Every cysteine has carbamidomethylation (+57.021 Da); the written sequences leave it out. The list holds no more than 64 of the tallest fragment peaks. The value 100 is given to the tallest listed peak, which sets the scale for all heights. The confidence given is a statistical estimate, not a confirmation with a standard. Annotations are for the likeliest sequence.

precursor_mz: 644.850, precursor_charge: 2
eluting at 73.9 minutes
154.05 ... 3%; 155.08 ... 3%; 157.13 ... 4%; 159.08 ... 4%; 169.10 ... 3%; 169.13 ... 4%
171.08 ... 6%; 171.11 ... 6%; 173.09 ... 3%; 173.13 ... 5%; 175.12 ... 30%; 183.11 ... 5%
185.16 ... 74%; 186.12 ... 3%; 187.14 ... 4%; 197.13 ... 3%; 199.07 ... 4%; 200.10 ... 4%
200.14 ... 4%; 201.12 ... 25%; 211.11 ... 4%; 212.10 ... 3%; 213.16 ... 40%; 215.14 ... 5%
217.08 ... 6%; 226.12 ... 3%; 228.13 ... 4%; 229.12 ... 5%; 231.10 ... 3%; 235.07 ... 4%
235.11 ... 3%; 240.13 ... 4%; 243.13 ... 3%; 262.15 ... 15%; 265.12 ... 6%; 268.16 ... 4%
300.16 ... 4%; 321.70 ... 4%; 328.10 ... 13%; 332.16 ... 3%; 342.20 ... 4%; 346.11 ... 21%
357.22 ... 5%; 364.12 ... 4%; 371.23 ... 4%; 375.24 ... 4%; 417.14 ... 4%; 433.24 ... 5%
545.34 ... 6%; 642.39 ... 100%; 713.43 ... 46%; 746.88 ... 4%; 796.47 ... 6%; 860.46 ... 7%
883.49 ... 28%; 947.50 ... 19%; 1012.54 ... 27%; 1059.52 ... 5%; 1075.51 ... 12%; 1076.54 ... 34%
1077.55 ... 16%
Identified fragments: [(155.08, "internal PG"), (169.10, "internal AP"), (171.11, "internal GI"), (173.13, "internal IS-CO"), (175.12, "y1"), (183.11, "internal IS-H2O"), (185.16, "a2"), (199.07, "internal ES-H2O"), (201.12, "internal IS"), (211.11, "internal VE-H2O"), (213.16, "b2"), (217.08, "internal ES"), (226.12, "internal APG"), (229.12, "internal VE"), (235.07, "internal SM[Oxidation]"), (262.15, "y2"), (268.16, "internal PGI"), (321.70, "y6^2+"), (342.20, "b3"), (346.11, "internal ESM[Oxidation]-H2O"), (357.22, "y7^2+"), (364.12, "internal ESM[Oxidation]"), (371.23, "internal GIIS"), (375.24, "y3"), (545.34, "y5"), (642.39, "y6"), (713.43, "y7"), (796.47, "y8-CH4SO"), (860.46, "y8"), (947.50, "y9"), (1012.54, "y10-CH4SO"), (1059.52, "y10-NH3"), (1076.54, "y10")]
Top hit: LVESM[Oxidation]APGIISR
Match confidence: very high
Mods: oxidation on M5; Elemental formula: C55H97N15O18S; Theoretical neutral mass: 1287.6857 Da; Explained intensity: 77%; Order not shown by the fragments: L1-V2, G8-I9

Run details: Proteolysis: trypsin. Recorded on Orbitrap Fusion.